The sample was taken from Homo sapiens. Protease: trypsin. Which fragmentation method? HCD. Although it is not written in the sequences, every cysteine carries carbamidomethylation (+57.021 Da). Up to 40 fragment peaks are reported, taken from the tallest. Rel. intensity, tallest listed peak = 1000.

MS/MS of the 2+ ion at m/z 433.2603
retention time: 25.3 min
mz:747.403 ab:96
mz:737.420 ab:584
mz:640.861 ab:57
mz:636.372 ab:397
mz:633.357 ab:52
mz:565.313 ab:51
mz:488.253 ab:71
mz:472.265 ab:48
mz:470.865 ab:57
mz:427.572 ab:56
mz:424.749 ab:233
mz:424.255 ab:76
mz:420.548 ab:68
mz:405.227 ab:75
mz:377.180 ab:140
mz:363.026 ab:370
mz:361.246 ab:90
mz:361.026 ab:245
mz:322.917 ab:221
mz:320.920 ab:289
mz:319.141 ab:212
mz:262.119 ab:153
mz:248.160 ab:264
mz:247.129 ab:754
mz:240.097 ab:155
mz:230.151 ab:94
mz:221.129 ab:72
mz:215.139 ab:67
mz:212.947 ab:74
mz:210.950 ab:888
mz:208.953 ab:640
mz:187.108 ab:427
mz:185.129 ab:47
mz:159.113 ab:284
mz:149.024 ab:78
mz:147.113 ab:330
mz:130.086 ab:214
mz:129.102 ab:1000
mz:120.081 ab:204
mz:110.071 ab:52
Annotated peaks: y1 +K = 147.113, y2 +T = 248.160, y3 +I = 361.246, y5 +FQ = 636.372, y6 +T = 737.420, b2 +KT = 230.151, y1-H2O = 129.102, y1-NH3 = 130.086, b4-NH3 = 488.253, precursor-H2O++ = 424.255, precursor-NH3++ = 424.749, internal TFQ = 377.180, imm F = 120.081
Call: KTFQITK
Confidence: 0.50
Runners-up: KTFQLTK (0.50)
The sequence fits with Ile and with Leu.